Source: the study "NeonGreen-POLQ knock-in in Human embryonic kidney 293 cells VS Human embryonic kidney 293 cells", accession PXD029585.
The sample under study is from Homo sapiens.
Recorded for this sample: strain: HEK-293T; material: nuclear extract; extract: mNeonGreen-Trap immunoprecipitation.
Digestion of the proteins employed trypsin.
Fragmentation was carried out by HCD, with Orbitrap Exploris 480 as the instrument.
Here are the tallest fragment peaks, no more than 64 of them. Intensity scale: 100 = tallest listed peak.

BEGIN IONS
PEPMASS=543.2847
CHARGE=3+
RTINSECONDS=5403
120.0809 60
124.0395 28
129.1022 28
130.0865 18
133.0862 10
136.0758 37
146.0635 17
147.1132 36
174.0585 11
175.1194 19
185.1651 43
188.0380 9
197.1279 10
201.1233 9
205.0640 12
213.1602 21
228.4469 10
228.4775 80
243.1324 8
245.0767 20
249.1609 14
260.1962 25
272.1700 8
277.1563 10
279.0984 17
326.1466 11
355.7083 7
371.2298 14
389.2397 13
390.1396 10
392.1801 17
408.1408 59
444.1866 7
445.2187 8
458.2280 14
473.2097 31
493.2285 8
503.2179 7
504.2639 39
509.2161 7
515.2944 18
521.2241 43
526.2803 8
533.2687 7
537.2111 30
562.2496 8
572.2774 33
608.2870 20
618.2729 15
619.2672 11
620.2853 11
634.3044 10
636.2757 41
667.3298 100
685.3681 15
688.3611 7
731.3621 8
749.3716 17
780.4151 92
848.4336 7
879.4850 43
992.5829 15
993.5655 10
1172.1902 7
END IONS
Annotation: 147.1132 -> y1 | 260.1962 -> y2 | 389.2397 -> y3 | 504.2639 -> y4 | 667.3298 -> y5 | 780.4151 -> y6 | 879.4850 -> y7 | 992.5829 -> y8 | 205.0640 -> b2 | 390.1396 -> b5 | 537.2111 -> b6 | 636.2757 -> b7 | 749.3716 -> b8 | 848.4336 -> b9 | 129.1022 -> y1-H2O | 130.0865 -> y1-NH3 | 371.2298 -> y3-H2O | 326.1466 -> b5-CH4SO | 618.2729 -> b7-H2O | 685.3681 -> b8-CH4SO | 731.3621 -> b8-H2O | 509.2161 -> a6 | 608.2870 -> a7 | 185.1651 -> int VL-CO | 213.1602 -> int VL | 243.1324 -> int EI | 245.0767 -> int DE | 249.1609 -> int LY-CO | 277.1563 -> int LY | 279.0984 -> int YD | 392.1801 -> int LYD | 408.1408 -> int YDE | 521.2241 -> int LYDE | 120.0809 -> immonium F | 136.0758 -> immonium Y
First choice: GM(+15.99)GGAFVLVLYDEIK (0.50); else GM(+15.99)GGAFVLVLYDELK (0.50)
The sequence fits with Ile and with Leu.
Neutral mass: 1626.832 Da